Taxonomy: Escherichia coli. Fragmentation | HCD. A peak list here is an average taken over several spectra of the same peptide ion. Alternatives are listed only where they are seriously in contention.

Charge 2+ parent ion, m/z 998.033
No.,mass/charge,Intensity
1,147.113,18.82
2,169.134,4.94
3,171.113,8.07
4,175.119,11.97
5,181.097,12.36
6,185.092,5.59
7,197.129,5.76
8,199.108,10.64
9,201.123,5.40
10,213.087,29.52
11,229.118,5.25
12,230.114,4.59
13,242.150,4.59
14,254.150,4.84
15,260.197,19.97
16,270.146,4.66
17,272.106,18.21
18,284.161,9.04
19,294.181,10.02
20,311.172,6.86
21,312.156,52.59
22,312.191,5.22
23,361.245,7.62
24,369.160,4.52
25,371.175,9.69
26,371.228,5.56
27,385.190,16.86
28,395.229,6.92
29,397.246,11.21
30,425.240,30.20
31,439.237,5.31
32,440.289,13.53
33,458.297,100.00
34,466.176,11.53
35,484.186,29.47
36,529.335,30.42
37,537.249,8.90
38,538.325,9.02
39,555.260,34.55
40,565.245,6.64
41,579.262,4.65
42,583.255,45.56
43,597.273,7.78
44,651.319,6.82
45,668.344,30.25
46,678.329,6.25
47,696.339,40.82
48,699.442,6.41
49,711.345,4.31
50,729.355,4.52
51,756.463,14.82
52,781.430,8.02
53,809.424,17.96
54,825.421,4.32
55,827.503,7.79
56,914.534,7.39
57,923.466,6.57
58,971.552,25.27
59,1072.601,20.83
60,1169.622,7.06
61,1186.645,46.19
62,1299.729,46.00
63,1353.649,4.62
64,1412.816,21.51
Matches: {"C[Pyro-carbamidomethyl]KPDVIINTGSAGGLAPTLK": "secure"}
Calculated monoisotopic mass: 1994.0507 Da | Bonds covered: 18 of 19 | From protein: 5'-methylthioadenosine/S-adenosylhomocysteine nucleosidase (mtnN, P0AF12)
Matched peaks: y4 at 458.30 | int PDV at 312.16 | y13 at 1186.65 | y14 at 1299.73 | b5 at 583.26 | b6 at 696.34 | a5 at 555.26 | y5 at 529.34 | a6 at 668.34 | int PDVI at 425.24 | int PD at 213.09 | b4 at 484.19 | y11 at 971.55 | y15 at 1412.82 | y12 at 1072.60 | y2 at 260.20 | y1 at 147.11 | b2 at 272.11 | b7 at 809.42 | y8 at 756.46 | y4-H2O at 440.29 | int PT-H2O at 181.10 | b4-H2O at 466.18 | int PT at 199.11 | int PTL-H2O at 294.18 | int PDVII at 538.33 | int GL at 171.11 | a7 at 781.43 | y9 at 827.50 | y3 at 361.25 | y10 at 914.53 | y13-NH3 at 1169.62 | b5-H2O at 565.25 | b8 at 923.47 | y7 at 699.44 | b6-H2O at 678.33 | int PD-CO at 185.09 | int PTL at 312.19 | int APT at 270.15 | b14 at 1353.65 | int GLA at 242.15 | b3 at 369.16